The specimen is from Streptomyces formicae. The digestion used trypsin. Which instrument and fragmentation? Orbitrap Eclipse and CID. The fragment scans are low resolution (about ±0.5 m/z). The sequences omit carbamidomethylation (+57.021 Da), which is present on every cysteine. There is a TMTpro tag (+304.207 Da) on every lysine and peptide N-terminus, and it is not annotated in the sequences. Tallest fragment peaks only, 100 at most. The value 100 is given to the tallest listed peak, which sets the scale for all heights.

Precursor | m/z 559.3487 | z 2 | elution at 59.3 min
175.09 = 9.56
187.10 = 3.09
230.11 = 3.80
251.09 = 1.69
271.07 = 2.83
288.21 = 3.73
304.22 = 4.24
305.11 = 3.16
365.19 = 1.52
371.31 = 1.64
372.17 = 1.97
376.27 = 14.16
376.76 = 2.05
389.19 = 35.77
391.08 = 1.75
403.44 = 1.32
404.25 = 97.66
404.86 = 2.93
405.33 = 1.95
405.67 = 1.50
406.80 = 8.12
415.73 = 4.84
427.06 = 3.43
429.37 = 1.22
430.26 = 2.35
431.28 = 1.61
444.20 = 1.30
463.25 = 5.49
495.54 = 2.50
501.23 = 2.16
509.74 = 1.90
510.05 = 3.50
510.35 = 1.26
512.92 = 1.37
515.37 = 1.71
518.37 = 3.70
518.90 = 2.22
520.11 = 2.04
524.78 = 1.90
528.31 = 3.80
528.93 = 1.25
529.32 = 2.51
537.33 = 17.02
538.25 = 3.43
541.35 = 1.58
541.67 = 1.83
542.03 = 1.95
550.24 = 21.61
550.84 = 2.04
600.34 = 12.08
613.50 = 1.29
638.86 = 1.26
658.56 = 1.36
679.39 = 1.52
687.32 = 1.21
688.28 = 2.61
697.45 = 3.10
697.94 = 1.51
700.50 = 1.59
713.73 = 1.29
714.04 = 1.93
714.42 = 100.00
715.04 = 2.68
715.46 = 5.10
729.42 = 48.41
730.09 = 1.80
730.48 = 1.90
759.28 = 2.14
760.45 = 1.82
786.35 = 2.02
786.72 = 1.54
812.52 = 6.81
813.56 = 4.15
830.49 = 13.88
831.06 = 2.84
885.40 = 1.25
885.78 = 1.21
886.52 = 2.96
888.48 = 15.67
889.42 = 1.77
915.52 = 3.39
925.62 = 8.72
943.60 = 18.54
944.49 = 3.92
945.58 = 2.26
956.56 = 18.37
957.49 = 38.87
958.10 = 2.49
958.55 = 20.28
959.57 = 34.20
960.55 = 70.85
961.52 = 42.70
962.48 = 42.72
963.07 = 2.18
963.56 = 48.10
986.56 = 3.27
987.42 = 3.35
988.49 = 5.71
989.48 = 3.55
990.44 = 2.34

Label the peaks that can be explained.
| m/z | ion |
|---|---|
| 175.09 | y1 |
| 288.21 | y2 |
| 389.19 | y3 |
| 518.37 | y4 |
| 714.42 | y6 |
| 404.25 | b1 |
| 600.34 | b3 |
| 729.42 | b4 |
| 830.49 | b5 |
| 943.60 | b6 |
| 271.07 | y2-NH3 |
| 697.45 | y6-NH3 |
| 812.52 | b5-H2O |
| 925.62 | b6-H2O |
| 376.27 | a1 |
| 915.52 | a6 |
| 550.24 | prec-H2O++ |
| 813.56 | b5-H2O iso1 |
| 944.49 | b6 iso1 |

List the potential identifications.
VPVETLR
ID confidence: confident